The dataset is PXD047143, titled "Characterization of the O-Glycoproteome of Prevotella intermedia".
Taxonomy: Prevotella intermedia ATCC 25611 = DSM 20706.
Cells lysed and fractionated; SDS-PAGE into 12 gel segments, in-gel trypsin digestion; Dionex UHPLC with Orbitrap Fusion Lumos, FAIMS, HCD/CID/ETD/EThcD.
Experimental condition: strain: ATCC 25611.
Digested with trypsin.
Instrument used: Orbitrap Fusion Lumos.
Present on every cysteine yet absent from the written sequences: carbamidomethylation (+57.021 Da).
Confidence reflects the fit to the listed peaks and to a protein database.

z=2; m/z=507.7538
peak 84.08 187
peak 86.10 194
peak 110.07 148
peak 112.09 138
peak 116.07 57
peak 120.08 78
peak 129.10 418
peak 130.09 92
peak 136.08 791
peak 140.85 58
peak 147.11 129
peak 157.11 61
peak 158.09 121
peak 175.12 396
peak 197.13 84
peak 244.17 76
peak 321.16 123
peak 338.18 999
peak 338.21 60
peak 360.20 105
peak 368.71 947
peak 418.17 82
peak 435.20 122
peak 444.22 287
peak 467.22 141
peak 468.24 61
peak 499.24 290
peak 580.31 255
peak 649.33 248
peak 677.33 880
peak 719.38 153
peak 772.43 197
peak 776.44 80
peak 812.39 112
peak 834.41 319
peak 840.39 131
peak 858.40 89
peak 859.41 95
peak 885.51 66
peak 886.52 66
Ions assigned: y1 at 175.12 | y2 at 338.18 | y3 at 467.22 | y4 at 580.31 | y5 2+ at 368.71 | b3 at 435.20 | b5 at 677.33 | b6 at 840.39 | y1-H2O at 157.11 | y1-NH3 at 158.09 | y2-NH3 at 321.16 | y5-NH3 at 719.38 | y5-NH3 2+ at 360.20 | y6-NH3 at 834.41 | b3-NH3 at 418.17 | a5 at 649.33 | a6 at 812.39 | parent-NH3 2+ at 499.24 | immonium L/I at 86.10 | immonium R-NH3 at 112.09 | immonium Y at 136.08
Likeliest peptide: YDRLEYR
Confidence: 99%
Other possibilities: none found
PTMs: none
Molecular formula: C45H67N13O14
Theoretical neutral mass: 1013.4930 Da
Share of listed intensity explained: 74%
Measured neutral mass: 1013.493 Da
Residues whose order the peaks leave open: Y1-D2